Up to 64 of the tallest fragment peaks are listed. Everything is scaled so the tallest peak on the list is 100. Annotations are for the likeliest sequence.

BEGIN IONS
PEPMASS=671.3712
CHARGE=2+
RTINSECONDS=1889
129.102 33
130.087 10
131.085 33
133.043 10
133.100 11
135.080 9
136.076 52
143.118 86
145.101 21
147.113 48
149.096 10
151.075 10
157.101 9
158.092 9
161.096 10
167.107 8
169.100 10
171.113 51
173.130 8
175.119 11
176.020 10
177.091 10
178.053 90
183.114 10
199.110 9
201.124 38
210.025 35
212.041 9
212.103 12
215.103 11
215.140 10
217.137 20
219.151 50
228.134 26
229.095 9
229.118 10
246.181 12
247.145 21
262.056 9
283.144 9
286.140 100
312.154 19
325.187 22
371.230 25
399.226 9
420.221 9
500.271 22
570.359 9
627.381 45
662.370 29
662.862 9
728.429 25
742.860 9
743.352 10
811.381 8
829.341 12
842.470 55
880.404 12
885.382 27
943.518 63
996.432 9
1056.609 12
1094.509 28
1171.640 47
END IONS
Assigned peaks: y1-H2O 129.102, y1-NH3 130.087, a2 143.118, y1 147.113, b2 171.113, int DL-CO 201.124, int PN 212.103, int VD 215.103, int LT 215.140, int NL 228.134, int DL 229.118, y2 246.181, b3 286.140, int PNL 325.187, a4 371.230, b4 399.226, b5 500.271, y5 570.359, y6 627.381, precursor-H2O 2+ 662.370, precursor-NH3 2+ 662.862, y7 728.429, y8 842.470, y9 943.518, y10 1056.609, y11 1171.640
Assignment: AVDLTNTGPNLVK (firm, 99%)
Mods: none
Elemental formula: C58H100N16O20
Share of listed intensity explained: 56%
Backbone bonds with an ion: 9 of 12
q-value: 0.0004
Protein: Actin binding protein (DDB_G0281499, Q54TU2)
Measured neutral mass: 1340.728 Da
Stretches of unproven order: A1-V2, P9-L11

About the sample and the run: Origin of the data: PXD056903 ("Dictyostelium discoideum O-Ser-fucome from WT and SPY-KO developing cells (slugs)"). Biological source: Dictyostelium discoideum. Sample details: strain: AX3; genotype: wild type; treatment: immunoprecipitation with anti-O-Ser-fucose antibody; extract: anti-FOS immunoprecipitate. Digestion protease: trypsin. Run on Q Exactive Plus, fragmented with HCD.